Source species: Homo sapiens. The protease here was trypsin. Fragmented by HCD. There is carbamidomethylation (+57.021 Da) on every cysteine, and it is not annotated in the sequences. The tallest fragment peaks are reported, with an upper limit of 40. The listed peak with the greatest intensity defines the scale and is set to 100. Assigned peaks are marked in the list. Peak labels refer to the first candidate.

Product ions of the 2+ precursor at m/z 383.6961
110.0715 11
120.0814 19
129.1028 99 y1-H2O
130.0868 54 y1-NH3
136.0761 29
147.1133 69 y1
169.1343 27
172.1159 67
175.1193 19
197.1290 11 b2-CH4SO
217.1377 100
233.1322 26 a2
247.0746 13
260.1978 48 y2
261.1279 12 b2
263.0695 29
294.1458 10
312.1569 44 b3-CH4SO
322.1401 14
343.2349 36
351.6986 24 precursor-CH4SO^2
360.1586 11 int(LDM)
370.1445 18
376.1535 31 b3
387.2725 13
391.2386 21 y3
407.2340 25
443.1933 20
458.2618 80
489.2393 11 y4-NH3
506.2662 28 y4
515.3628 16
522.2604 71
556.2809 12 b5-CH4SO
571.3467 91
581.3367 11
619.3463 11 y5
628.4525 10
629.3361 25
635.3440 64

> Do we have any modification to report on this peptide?
Yes, namely oxidation on M1.

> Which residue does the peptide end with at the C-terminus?
That is lysine (K).

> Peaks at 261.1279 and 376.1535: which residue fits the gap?
The match is aspartate (D): gap 115.0256, residue mass 115.0269.

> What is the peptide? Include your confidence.
1. M[Oxidation]LDMLK 0.85
2. MLDM[Oxidation]LK 0.10

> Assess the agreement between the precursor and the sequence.
The computed m/z is 383.6955; the error is therefore +1.5 ppm.

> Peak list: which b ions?
b2 and b3.

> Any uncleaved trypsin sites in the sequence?
Zero missed sites.